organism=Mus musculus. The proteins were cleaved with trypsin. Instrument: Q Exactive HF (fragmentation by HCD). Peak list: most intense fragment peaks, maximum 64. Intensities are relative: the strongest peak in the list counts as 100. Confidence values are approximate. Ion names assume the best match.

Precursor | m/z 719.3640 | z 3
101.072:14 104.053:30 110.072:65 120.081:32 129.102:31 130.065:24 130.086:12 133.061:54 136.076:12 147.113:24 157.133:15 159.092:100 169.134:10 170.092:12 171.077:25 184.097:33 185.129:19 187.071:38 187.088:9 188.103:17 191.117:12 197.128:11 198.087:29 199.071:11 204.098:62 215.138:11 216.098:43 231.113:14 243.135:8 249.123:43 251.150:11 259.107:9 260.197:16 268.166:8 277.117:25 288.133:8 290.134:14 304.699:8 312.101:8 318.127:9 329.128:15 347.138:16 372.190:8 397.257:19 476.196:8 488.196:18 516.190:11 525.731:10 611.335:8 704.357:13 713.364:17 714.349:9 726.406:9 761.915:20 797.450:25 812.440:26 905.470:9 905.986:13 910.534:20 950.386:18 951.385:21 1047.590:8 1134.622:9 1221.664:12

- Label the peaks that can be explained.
  147.113 y1 +K; 260.197 y2 +L; 397.257 y3 +H; 726.406 y5 +TK[Succinyl]; 797.450 y6 +A; 910.534 y7 +L; 1047.590 y8 +H; 1134.622 y9 +S; 1221.664 y10 +S; 611.335 y10(2+); 761.915 y13(2+) +STI; 812.440 y14(2+) +T; 905.470 y15(2+) +W; 216.098 b2 +QS; 347.138 b3 +M; 129.102 y1-H2O; 130.086 y1-NH3; 198.087 b2-H2O; 199.071 b2-NH3; 329.128 b3-H2O; 516.190 b4-NH3; 101.072 a1; 188.103 a2; 713.364 parent-H2O(3+); 157.133 internal LA-CO; 185.129 internal LA; 197.128 internal TI-H2O; 215.138 internal TI; 251.150 internal HL; 288.133 internal WT; 290.134 internal TST; 318.127 internal MW; 104.053 immonium M; 110.072 immonium H; 159.092 immonium W

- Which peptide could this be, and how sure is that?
  QSMWTSTISSHLATK[Succinyl]HLK
Match confidence: almost certain, 99%
Competing matches: none in contention

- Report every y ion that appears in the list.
  y1, y2, y3, y5, y6, y7, y8, y9, y10, y13, y14 and y15.